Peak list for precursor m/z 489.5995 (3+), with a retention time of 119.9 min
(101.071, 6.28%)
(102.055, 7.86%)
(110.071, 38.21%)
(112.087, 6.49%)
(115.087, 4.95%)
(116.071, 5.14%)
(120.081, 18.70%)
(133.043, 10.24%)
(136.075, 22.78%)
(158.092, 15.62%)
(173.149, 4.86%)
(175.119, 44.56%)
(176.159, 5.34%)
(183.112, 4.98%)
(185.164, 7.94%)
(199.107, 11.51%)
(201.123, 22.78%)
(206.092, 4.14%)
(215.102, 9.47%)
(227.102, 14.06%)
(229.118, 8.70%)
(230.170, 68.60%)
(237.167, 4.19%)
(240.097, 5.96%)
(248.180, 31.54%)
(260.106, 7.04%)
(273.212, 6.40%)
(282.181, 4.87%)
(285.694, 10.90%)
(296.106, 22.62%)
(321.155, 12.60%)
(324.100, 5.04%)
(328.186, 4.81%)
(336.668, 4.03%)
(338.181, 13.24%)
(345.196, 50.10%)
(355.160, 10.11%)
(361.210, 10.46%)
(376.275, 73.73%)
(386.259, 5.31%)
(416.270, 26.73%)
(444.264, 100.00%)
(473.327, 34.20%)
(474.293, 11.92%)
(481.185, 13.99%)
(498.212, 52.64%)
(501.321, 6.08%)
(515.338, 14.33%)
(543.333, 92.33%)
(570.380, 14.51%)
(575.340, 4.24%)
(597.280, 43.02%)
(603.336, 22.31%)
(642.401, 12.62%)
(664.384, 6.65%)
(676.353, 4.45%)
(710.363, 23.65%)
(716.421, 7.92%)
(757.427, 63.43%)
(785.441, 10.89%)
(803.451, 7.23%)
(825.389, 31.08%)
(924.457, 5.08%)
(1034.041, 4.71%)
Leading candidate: (tmt)-DVVVDLVC(cam)YR
Conf.: near certain
Modified residues: a TMT 6/10/11-plex tag on the N-terminus and carbamidomethylation on C8 | Molecular formula: C62[13C]4H108N15[15N]O19S | Theoretical neutral mass: 1465.7802 Da | Bond coverage: 9 of 9 | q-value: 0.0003 | Observed mass: 1465.777 Da | Stretches of unproven order: none
Annotation:
112.087 → imm R-NH3
133.043 → imm C(cam)
136.075 → imm Y
158.092 → y1-NH3
175.119 → y1
201.123 → int. DL-CO
215.102 → int. VD
229.118 → int. DL
230.170 → whole tag
260.106 → int. VC(cam)
296.106 → int. C(cam)Y-CO
321.155 → y2-NH3
324.100 → int. C(cam)Y
328.186 → int. VDL
338.181 → y2
345.196 → b1
416.270 → a2
444.264 → b2
481.185 → y3-NH3
498.212 → y3
515.338 → a3
543.333 → b3
597.280 → y4
642.401 → b4
710.363 → y5
757.427 → b5
825.389 → y6
924.457 → y7

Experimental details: The biological material was derived from Mus musculus. Sample details: material: primary lung fibroblasts; tmt channels: control, hypoosmotic, hyperosmotic, low temperature, high temperature (duplicates) mixed in one run. Proteolytic enzyme: trypsin. The fragmentation method was HCD, and the measurements were made on Q Exactive.